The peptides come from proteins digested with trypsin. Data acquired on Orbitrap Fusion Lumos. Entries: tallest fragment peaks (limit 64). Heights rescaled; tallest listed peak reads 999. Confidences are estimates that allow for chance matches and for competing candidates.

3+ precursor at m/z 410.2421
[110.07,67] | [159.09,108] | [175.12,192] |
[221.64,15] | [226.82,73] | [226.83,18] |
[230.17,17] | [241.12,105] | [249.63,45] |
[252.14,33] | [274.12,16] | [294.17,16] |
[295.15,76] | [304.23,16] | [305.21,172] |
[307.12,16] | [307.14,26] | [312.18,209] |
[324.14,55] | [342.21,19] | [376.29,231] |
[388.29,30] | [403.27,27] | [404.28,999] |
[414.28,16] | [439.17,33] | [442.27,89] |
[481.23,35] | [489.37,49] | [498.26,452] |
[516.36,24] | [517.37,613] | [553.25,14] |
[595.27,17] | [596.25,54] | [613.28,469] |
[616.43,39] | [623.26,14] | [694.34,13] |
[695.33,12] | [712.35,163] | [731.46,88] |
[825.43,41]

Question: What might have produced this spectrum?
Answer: (+304.21)-VLVDWHR
Posterior probability: 99%

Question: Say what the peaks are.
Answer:
imm(H)	110.07
imm(W)	159.09
y(1)	175.12
y(3)-NH3^2+	241.12
y(3)^2+	249.63
y(2)-H2O	294.17
y(2)-NH3	295.15
intact tag	305.21
y(4)^2+	307.14
y(2)	312.18
WH internal	324.14
a(1)	376.29
b(1)	404.28
DWH internal	439.17
y(3)-NH3	481.23
a(2)	489.37
y(3)	498.26
b(2)	517.37
y(4)-H2O	595.27
y(4)-NH3	596.25
y(4)	613.28
b(3)	616.43
y(5)-H2O	694.34
y(5)-NH3	695.33
y(5)	712.35
b(4)	731.46
y(6)	825.43

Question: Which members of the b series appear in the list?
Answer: b1, b2, b3 and b4.